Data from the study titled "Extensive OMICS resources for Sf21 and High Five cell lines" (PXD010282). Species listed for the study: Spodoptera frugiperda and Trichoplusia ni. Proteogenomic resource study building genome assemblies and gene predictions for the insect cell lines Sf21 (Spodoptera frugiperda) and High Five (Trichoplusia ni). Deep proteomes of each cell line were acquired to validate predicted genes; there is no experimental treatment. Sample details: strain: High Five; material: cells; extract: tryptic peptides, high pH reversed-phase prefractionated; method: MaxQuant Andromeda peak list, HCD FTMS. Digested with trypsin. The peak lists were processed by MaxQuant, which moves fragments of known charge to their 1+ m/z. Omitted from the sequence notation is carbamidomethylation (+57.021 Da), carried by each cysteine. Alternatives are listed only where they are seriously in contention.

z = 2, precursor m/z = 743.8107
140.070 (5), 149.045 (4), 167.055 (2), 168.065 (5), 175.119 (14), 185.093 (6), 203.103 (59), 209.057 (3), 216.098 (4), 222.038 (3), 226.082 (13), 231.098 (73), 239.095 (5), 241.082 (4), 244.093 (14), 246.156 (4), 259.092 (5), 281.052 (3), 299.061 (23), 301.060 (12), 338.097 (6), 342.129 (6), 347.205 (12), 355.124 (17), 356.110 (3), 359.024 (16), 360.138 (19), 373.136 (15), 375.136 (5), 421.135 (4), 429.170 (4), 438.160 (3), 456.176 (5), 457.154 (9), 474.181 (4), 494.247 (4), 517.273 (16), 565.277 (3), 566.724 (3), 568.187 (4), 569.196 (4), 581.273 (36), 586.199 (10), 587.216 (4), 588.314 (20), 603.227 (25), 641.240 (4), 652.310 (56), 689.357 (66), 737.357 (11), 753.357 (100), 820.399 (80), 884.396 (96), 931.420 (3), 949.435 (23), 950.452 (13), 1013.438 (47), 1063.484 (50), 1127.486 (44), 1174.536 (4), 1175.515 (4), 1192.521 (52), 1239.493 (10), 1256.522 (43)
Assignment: TEENEMTASM[+15.9949]TAR
Confidence in the match: 99%
Runners-up: none in contention
PTMs: oxidation on M10
Chemical formula: C56H95N17O26S2
Mass error: -0.5 ppm
Intensity explained: 85%
Bond coverage: 11 of 12
From protein: Uncharacterized abhydrolase domain-containing protein DDB_G0269086-like (LOC113499605, A0A7E5W617)
Residues: 487-499
Organism: Trichoplusia ni
Neutral mass: 1485.607 Da
Annotation:
y1	175.119
a2	203.103
int. EN-CO	216.098
int. EN-H2O	226.082
b2	231.098
int. EE-H2O	241.082
int. EN	244.093
y2	246.156
int. EE	259.092
b3-H2O	342.129
y3	347.205
int. EEN-H2O	355.124
b3	360.138
int. EEN	373.136
int. NEM	375.136
b4-H2O	456.176
b4-NH3	457.154
b4	474.181
y4	494.247
y5-CH4SO	517.273
y5	581.273
b5-NH3	586.199
y6-CH4SO	588.314
b5	603.227
y6	652.310
y7-CH4SO	689.357
y7	753.357
y8-CH4SO	820.399
y8	884.396
y9	1013.438
y10-CH4SO	1063.484
y10	1127.486
y11-CH4SO	1192.521
y11-NH3	1239.493
y11	1256.522